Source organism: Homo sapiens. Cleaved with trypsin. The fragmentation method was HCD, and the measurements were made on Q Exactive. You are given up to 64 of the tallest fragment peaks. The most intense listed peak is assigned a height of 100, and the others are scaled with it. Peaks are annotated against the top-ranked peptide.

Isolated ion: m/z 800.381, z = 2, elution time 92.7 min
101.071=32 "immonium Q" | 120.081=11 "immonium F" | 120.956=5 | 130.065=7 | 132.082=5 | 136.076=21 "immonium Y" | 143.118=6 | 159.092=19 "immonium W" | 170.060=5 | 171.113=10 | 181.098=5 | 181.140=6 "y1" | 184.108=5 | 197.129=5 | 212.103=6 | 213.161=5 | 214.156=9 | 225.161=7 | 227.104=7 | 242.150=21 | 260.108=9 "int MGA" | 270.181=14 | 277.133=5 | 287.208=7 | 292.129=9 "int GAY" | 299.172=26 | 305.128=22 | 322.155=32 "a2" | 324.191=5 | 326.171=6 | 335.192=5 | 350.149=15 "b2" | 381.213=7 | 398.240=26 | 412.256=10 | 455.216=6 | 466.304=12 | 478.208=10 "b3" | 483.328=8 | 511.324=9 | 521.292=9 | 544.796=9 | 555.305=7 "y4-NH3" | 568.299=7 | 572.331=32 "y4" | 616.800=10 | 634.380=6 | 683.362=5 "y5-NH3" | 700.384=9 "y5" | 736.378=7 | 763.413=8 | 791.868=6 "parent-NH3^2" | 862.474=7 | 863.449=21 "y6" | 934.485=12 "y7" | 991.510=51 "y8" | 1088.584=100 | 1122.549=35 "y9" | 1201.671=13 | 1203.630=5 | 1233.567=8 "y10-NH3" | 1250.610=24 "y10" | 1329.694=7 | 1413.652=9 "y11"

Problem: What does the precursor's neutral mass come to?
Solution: Evaluating 2 × (m/z − 1.00728) gives 1598.747 Da.

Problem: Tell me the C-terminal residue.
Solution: Arginine (R)

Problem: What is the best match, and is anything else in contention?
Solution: WYQMGAYQPFFR[Label:13C(6)]
Certainty: near certain, 99%

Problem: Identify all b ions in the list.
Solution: b2 and b3.

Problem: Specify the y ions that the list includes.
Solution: y1, y4, y5, y6, y7, y8, y9, y10 and y11.